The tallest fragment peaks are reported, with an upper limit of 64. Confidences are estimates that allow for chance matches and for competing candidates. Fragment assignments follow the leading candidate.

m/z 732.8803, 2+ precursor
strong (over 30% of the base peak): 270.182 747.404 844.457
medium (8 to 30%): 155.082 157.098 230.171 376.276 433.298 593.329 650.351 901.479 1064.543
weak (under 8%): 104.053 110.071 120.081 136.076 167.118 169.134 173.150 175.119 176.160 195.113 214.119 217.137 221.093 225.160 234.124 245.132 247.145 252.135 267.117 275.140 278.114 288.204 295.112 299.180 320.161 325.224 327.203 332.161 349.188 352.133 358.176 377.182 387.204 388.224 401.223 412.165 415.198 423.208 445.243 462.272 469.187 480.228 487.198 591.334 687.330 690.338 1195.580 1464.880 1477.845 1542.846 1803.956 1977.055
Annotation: 844.457 = y6+, 747.404 = y5+, 270.182 = b3+, 901.479 = y7+, 230.171 = cleaved tag, 650.351 = y4+, 433.298 = y2+, 157.098 = b2+, 155.082 = internal GP, 593.329 = y3+, 1064.543 = y8+, 376.276 = y1+, 136.076 = immonium Y, 217.137 = internal LM-CO, 267.117 = internal MY-CO, 352.133 = internal MYG, 245.132 = internal LM, 104.053 = immonium M, 221.093 = internal YG, 252.135 = internal GPP, 415.198 = internal YGPP, 195.113 = internal PP, 295.112 = internal MY, 401.223 = b4+, 1195.580 = y9+, 167.118 = internal PP-CO, 469.187 = internal PPGC[+57.0215]G, 412.165 = internal PPGC[+57.0215]
Best candidate: GVLMYGPPGC[+57.0215]GK[+229.1629] (99%)
Precursor error: -0.5 ppm; Intensity explained: 82%; Cleavages seen: 10 of 11; Source protein: 26S proteasome regulatory subunit 6B (PSMC4, P43686); Order taken from the database: G1-V2

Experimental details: Sample origin: Homo sapiens. Experimental condition: strain: iPSC line with NKX2-1 GFP and SFTPC tdTomato reporters; material: iPSC-derived alveolar epithelial type 2 cells; genotype: doxycycline-inducible KRAS G12D in AAVS1; extract: whole proteome; tmt mix: doxycycline vs vehicle. Digestion: trypsin. The peptides were measured on Q Exactive HF-X. The peak lists were processed by MaxQuant, which moves fragments of known charge to their 1+ m/z.